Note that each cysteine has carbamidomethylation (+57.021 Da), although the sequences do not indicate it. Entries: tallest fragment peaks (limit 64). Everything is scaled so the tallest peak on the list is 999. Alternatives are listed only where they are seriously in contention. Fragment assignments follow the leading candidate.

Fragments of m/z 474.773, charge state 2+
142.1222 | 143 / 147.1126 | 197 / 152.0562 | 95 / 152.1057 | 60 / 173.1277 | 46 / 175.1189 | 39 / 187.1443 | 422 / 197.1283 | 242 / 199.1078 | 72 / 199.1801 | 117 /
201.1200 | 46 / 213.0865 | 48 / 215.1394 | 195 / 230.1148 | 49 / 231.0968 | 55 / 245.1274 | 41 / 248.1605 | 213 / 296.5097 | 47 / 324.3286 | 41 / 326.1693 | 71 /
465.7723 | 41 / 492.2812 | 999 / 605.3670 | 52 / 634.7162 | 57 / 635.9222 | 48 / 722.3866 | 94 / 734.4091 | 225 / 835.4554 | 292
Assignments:
- 147.1126: y1
- 248.1605: y2
- 492.2812: y4
- 605.3670: y5
- 734.4091: y6
- 835.4554: y7
- 215.1394: b2
- 197.1283: b2-H2O
- 326.1693: b3-H2O
- 187.1443: a2
- 465.7723: precursor-H2O^2+
- 213.0865: int(TE-H2O)
- 231.0968: int(TE)
- 245.1274: int(PF)
Proposed sequence: LTELPFTK
Confidence: 99%
Molecular formula: C45H73N9O13 | Monoisotopic mass: 947.5328 Da | Matched intensity: 76% | Backbone bonds with an ion: 6 of 7 | Protein match: RNA-binding protein RO60 (rop-1, Q27274) | Protein positions: 523-530 | Species: Caenorhabditis elegans | Observed mass: 947.531 Da | Order not fixed by the main ion series: P5-F6

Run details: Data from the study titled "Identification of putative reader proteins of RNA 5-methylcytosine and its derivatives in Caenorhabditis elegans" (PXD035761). This sample is of Caenorhabditis elegans origin. Recorded for this sample: material: whole worm lysate, RNA bait pulldown; time: gravid adult; medium: NGM plates with E. coli HB101. The proteins had been digested by trypsin. Instrument = Q Exactive. Peaks come from MaxQuant's processed lists, in which most multiply charged fragments are given as 1+.